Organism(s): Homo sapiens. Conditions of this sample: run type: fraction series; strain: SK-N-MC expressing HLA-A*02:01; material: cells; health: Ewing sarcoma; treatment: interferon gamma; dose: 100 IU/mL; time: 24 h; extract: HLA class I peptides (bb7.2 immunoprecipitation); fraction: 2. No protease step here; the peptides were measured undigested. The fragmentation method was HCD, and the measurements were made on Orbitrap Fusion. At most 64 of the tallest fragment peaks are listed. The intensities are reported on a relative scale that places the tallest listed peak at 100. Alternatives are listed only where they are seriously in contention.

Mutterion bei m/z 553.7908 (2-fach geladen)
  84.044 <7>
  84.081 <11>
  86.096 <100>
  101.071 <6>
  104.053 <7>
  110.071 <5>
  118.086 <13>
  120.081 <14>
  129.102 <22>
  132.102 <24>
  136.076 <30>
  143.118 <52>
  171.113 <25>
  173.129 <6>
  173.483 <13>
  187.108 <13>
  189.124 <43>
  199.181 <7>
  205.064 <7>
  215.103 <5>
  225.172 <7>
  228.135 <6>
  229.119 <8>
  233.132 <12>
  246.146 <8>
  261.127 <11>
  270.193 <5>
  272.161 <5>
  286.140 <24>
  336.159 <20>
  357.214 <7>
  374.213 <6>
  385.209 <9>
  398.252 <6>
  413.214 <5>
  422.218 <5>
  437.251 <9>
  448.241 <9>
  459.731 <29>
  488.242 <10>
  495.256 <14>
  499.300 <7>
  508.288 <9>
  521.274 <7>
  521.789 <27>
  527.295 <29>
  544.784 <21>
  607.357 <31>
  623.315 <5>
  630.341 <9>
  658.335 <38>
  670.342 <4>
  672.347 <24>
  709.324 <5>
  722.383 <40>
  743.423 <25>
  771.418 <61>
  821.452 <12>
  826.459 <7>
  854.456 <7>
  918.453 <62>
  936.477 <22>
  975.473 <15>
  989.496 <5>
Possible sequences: {"RLQEMLM(+15.99)GL": "high"}
Modifications: oxidation on M7
Share of listed intensity explained: 54%
Bond coverage: 7 of 8
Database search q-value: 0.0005
From protein: Centrosome-associated protein CEP250 (CEP250, Q9BV73)
Protein positions: 523-531
Organism: Homo sapiens
Stretches of unproven order: R1-L2
Annotation: y1 = 132.102; y2 = 189.124; y3 = 336.159; y6 = 709.324; b2 = 270.193; b3 = 398.252; b4 = 527.295; b5 = 658.335; b6 = 771.418; b7 = 918.453; b7++ = 459.731; b8 = 975.473; b8++ = 488.242; y3-CH4SO = 272.161; b7-CH4SO = 854.456; a4 = 499.300; a5 = 630.341; a6 = 743.423; parent-CH4SO++ = 521.789; parent-H2O++ = 544.784; int(M(+15.99)G) = 205.064; int(LM(+15.99)-CO) = 233.132; int(LM(+15.99)) = 261.127; E-H2O immonium = 84.044; L/I immonium = 86.096; Q immonium = 101.071; M immonium = 104.053
Looks chimeric with: GLDVDGIYRV, 2+, precursor 553.80. Ions: y1 = 118.086; b2 = 171.113; b3 = 286.140; b4 = 385.209; y3 = 437.251; y5 = 607.357; b7 = 670.342; y6 = 722.383; y7 = 821.452; y8 = 936.477